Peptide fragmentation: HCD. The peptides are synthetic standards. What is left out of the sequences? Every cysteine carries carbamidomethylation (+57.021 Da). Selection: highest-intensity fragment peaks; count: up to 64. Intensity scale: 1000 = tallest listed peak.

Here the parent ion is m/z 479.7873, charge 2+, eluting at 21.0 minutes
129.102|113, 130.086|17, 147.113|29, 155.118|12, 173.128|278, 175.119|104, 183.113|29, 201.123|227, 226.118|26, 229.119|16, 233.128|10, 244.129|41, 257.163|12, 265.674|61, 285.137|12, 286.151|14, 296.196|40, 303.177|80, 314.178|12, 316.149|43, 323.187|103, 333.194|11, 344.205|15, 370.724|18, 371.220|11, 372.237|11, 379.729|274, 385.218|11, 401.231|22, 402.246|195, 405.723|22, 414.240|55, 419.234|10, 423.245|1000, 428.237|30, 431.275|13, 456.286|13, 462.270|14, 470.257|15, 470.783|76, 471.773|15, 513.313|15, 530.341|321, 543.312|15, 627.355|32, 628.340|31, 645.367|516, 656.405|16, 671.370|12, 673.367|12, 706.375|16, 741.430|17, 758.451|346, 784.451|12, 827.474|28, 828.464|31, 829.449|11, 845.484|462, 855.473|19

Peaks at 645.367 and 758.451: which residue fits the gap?
The match is leucine or isoleucine (L/I): gap 113.084, residue mass 113.084.

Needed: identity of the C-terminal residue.
R, arginine.

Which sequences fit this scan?
ISLDKVQR - 0.99

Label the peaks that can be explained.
{"a2": 173.13, "y1": 175.12, "b2-H2O": 183.11, "b2": 201.12, "int(LD)": 229.12, "int(DK)": 244.13, "y4-NH3++": 257.16, "y4++": 265.67, "y2-NH3": 286.15, "b3-H2O": 296.20, "y2": 303.18, "y5-H2O++": 314.18, "int(SLD)": 316.15, "y5++": 323.19, "y6-H2O++": 370.72, "y6-NH3++": 371.22, "y6++": 379.73, "y3-NH3": 385.22, "y3": 402.25, "y7-H2O++": 414.24, "y7++": 423.25, "p-H2O++": 470.78, "y4-NH3": 513.31, "y4": 530.34, "y5-H2O": 627.36, "y5-NH3": 628.34, "y5": 645.37, "y6-NH3": 741.43, "y6": 758.45, "b7": 784.45, "y7-H2O": 827.47, "y7-NH3": 828.46, "y7": 845.48}

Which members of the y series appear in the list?
y1, y2, y3, y4, y5, y6 and y7.

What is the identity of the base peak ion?
Identity of m/z 423.245: y7++ - the last 7 residues (SLDKVQR), charge 2+.